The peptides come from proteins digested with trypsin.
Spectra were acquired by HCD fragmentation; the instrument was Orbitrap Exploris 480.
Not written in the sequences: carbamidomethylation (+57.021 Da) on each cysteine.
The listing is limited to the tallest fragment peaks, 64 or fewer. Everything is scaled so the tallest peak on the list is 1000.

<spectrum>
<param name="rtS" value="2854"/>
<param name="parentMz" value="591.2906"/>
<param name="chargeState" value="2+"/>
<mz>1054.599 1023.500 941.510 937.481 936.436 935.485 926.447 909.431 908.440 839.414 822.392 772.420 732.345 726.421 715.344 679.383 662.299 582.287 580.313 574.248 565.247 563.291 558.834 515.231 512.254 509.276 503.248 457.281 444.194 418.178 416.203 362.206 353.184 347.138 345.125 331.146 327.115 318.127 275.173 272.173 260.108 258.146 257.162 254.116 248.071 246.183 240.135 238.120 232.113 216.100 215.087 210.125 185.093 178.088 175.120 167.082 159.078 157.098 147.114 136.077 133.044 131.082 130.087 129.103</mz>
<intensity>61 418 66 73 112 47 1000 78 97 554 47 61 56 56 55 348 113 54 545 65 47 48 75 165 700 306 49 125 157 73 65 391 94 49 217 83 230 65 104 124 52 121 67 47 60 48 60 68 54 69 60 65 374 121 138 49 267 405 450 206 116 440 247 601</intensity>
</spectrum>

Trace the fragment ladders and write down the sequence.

The precursor's neutral mass is 1180.567 Da, given m/z 591.2906 and charge 2+.

y series read C-terminus first; origin at water plus a proton (19.018):
y1 147.114: +128.096 = K
y2 275.173: +128.059 = Q
y3 362.206: +87.033 = S
y4 509.276: +147.070 = F
y5 580.313: +71.037 = A
y6 679.383: +99.070 = V
y7 839.414: +160.031 = C(+57.02)
y8 926.447: +87.033 = S
y9 1023.500: +97.053 = P
Subtracting the last y ion from MH+: 158.07 = possibly A + S, or G + T

Sequence with mass gaps: {158.07}PSCVAFSQK.

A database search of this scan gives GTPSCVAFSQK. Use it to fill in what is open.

The gap of 158.07 is GT, calculated 158.069.
Calculated mass 1180.555 Da; observed 1180.567 Da.

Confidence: confident
Matched peaks:
- 147.11: y1
- 275.17: y2
- 362.21: y3
- 509.28: y4
- 580.31: y5
- 679.38: y6
- 839.41: y7
- 926.45: y8
- 1023.50: y9
- 512.25: y9++
- 159.08: b2
- 129.10: y1-H2O
- 130.09: y1-NH3
- 257.16: y2-H2O
- 258.15: y2-NH3
- 563.29: y5-NH3
- 822.39: y7-NH3
- 908.44: y8-H2O
- 503.25: y9-H2O++
- 238.12: b3-H2O
- 131.08: a2
- 582.29: p-H2O++
- 157.10: PS-CO internal
- 167.08: PS-H2O internal
- 185.09: PS internal
- 216.10: SQ internal
- 232.11: CV-CO internal
- 248.07: SC internal
- 260.11: CV internal
- 327.12: PSC-H2O internal
- 331.15: CVA internal
- 345.13: PSC internal
- 347.14: SCV internal
- 418.18: SCVA internal
- 444.19: PSCV internal
- 515.23: PSCVA internal
- 662.30: PSCVAF internal
- 133.04: Imm-C(cam)